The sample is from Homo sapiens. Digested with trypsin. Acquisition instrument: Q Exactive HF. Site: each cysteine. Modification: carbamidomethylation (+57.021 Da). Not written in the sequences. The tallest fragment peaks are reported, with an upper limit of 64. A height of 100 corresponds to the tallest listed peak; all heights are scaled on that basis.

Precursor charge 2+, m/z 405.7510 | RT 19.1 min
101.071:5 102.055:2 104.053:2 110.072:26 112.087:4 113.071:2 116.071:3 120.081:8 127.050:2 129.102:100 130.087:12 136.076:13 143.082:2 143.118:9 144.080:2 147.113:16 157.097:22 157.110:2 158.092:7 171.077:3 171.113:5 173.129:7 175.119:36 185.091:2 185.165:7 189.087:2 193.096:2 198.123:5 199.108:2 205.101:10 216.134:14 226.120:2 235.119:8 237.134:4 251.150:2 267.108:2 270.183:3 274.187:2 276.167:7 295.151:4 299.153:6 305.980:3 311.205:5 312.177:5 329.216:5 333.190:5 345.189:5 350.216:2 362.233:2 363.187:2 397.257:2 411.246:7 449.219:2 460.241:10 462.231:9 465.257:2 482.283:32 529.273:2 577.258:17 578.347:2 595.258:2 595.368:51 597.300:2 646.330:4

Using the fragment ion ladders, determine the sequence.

Precursor neutral mass is 809.487 Da (m/z 405.7510, charge state 2+).

Take water plus a proton (19.018) as the start and read the y series from the C-terminus:
y1 175.119: +156.101 = R
y2 312.177: +137.058 = H
y3 411.246: +99.069 = V
y4 482.283: +71.037 = A
y5 595.368: +113.085 = L/I
The whole peptide (MH+) lies 215.13 above the last y ion, matching possibly K + S

Stepping through the b ions from the N-terminus, beginning from a proton (1.007):
b2 216.134: +215.127 = possibly K + S
b3 329.216: +113.082 = L/I

Sequence with mass gaps: [gap 215.127]LAVHR. I and L are not distinguished.

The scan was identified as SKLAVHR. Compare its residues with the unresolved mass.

SK accounts for the 215.127 gap (calc. 215.127).
Whole peptide: calculated 809.487 Da, measured 809.487.

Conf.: 99%
Explained peaks: 595.368 is y5, 175.119 is y1, 482.283 is y4, 110.072 is H immonium, 216.134 is b2, 411.246 is y3, 158.092 is y1-17, 312.177 is y2, 198.123 is b2-18, 311.205 is b3-18, 329.216 is b3, 112.087 is R-17 immonium, 295.151 is y2-17, 199.108 is b2-17, 157.110 is y1-18, 578.347 is y5-17, 465.257 is y4-17, 362.233 is y6(2+)
Another precursor seems to contribute: LVHPTDK, 2+, precursor 405.23. Ions: 147.113 is y1, 350.216 is b3, 363.187 is y3, 460.241 is y4, 597.300 is y5